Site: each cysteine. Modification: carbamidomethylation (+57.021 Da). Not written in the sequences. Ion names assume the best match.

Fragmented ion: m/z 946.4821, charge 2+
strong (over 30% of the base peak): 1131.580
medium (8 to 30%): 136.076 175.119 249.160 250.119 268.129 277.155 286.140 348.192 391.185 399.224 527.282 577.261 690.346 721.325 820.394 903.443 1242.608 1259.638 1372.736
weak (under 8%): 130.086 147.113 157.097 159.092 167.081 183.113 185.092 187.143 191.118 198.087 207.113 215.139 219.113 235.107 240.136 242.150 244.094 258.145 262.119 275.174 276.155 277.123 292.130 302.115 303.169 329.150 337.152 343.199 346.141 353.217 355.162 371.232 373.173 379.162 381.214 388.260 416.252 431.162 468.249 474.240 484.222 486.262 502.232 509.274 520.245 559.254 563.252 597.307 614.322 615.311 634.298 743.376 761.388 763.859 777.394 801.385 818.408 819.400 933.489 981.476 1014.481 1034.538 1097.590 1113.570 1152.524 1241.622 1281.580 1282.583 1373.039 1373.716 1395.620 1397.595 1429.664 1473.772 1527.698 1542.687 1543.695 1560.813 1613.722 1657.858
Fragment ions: y(1) at 175.119 | y(4) at 563.252 | y(5) at 634.298 | y(6) at 721.325 | y(7) at 820.394 | y(8) at 933.489 | y(9) at 1034.538 | y(10) at 1131.580 | y(11) at 1259.638 | y(12) at 1372.736 | y(13) at 1473.772 | y(14) at 1560.813 | y(15) at 1657.858 | b(2) at 235.107 | b(5) at 520.245 | b(7) at 761.388 | y(10)-H2O at 1113.570 | y(11)-NH3 at 1242.608 | b(5)-H2O at 502.232 | b(6)-H2O at 615.311 | b(7)-H2O at 743.376 | b(12)-NH3 at 1241.622 | a(2) at 207.113 | int VSA-H2O at 240.136 | int VSA at 258.145 | int PST-H2O at 268.129 | int PST at 286.140 | int TLQ at 343.199 | int IVSA at 371.232 | int SPST at 373.173 | int PSTL at 399.224 | int PSTLQ at 527.282 | W immonium at 159.092
Putative peptide: FSPSTLQPTIVSASWDR (0.99)
Modified residues: none
Chemical formula: C85H130N22O27
Calculated mass: 1890.9476 Da
Explained intensity: 48%
Order not shown by the fragments: F1-S2, S14-D16
Further peaks fit a co-eluting peptide: IYAFNEGNYQLWDEK (2+, m/z 945.44): y(1) at 147.113 | y(2) at 276.155 | b(2) at 277.155 | b(3) at 348.192 | y(3) at 391.185 | y(4) at 577.261 | y(5) at 690.346 | y(6) at 818.408 | y(7) at 981.476 | y(10) at 1281.580 | y(11) at 1395.620 | y(12) at 1542.687 | y(13) at 1613.722

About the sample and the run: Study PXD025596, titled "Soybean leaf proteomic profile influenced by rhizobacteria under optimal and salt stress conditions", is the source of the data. Species: Glycine max. Recorded for this sample: material: leaf; setting: growth chamber, vermiculite; time: 28 days after planting. Digestion enzyme: trypsin. These spectra were measured on Q Exactive HF.